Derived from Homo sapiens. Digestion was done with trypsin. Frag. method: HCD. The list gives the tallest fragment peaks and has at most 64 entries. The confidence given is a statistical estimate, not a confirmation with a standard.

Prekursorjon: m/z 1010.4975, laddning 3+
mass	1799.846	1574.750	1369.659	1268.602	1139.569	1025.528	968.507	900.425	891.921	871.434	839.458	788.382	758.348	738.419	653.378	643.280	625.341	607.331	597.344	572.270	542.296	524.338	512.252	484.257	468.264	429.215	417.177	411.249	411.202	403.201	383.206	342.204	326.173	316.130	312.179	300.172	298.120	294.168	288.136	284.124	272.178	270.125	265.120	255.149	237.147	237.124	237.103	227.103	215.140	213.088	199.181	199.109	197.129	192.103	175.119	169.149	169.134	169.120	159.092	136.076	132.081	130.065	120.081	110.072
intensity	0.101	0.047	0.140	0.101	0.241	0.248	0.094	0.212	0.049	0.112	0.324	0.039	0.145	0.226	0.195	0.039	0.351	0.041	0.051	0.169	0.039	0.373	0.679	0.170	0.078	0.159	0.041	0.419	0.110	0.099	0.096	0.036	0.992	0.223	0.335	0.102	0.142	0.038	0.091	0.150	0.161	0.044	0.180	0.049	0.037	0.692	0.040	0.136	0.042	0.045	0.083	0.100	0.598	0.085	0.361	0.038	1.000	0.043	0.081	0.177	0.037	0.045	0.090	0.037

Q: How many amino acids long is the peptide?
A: Residues: 25.

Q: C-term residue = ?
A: R, arginine.

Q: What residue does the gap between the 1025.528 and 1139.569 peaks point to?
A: Gap 114.041: asparagine (N), residue mass 114.043.

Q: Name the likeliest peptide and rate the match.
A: TYPVEWIIIDPEGFTENGEWEIVHR
Match confidence: 99%

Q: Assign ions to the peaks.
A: 175.119 -> y1, 312.179 -> y2, 411.249 -> y3, 524.338 -> y4, 653.378 -> y5, 839.458 -> y6, 968.507 -> y7, 1025.528 -> y8, 1139.569 -> y9, 1268.602 -> y10, 1369.659 -> y11, 1799.846 -> y15, 900.425 -> y15^2, 265.120 -> b2, 294.168 -> y2-H2O, 891.921 -> y15-NH3^2, 572.270 -> b5-H2O, 758.348 -> b6-H2O, 871.434 -> b7-H2O, 237.124 -> a2, 169.134 -> int. PV-CO, 197.129 -> int. PV, 199.109 -> int. PE-CO, 213.088 -> int. DP, 227.103 -> int. PE, 272.178 -> int. WI-CO, 284.124 -> int. PEG, 288.136 -> int. EW-CO, 298.120 -> int. EW-H2O, 300.172 -> int. WI, 316.130 -> int. EW, 326.173 -> int. PVE, 342.204 -> int. IID, 411.202 -> int. EWI-H2O, 429.215 -> int. EWI, 512.252 -> int. PVEW, 625.341 -> int. PVEWI, 738.419 -> int. PVEWII, 110.072 -> imm(H), 120.081 -> imm(F), 136.076 -> imm(Y), 159.092 -> imm(W)

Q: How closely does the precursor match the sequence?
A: The m/z should be 1010.4942 in theory, so the error is +3.3 ppm.

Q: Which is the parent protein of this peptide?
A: Acetylcholine receptor subunit delta (CHRND, Q07001), residues 192 to 216.

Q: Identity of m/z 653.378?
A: m/z 653.378 is due to y5, that is, the last 5 residues (EIVHR), charge 1+.

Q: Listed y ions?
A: y1, y2, y3, y4, y5, y6, y7, y8, y9, y10, y11 and y15.